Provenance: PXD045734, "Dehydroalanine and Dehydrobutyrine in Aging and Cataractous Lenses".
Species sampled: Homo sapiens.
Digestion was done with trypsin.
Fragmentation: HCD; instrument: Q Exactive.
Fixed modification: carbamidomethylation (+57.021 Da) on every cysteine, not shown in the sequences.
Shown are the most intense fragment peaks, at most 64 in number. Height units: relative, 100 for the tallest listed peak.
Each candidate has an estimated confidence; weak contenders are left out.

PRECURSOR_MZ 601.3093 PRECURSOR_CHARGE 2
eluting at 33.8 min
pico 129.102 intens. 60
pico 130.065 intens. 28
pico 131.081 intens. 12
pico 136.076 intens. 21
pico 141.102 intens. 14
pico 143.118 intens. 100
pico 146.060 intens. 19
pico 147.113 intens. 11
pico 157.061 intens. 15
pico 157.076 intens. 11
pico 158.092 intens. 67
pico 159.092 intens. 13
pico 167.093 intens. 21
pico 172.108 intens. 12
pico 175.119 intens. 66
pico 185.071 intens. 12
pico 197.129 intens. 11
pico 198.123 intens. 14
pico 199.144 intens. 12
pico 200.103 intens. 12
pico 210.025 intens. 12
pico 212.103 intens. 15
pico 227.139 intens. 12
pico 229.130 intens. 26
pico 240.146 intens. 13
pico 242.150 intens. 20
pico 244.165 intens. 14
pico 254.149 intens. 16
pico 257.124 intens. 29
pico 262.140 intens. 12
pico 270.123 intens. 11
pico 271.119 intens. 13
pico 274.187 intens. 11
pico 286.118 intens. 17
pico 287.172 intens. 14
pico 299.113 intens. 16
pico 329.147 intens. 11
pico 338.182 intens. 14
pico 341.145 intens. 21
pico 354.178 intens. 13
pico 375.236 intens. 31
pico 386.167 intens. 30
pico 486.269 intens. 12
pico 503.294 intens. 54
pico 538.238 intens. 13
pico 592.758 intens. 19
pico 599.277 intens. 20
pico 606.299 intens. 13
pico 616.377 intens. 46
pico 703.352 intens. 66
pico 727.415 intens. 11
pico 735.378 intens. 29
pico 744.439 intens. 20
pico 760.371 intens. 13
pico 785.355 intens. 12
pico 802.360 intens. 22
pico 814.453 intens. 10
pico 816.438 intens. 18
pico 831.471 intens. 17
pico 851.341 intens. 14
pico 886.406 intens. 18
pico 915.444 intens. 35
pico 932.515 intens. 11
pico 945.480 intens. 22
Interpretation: GTKITFYEDK (45%); or anything else (55%)
Marked peaks:
- 129.102: y1-H2O+
- 131.081: a2+
- 136.076: Imm-Y
- 147.113: y1+
- 242.150: b5-H2O++
- 262.140: y2+
- 287.172: b3+
- 802.360: y6+
- 915.444: y7+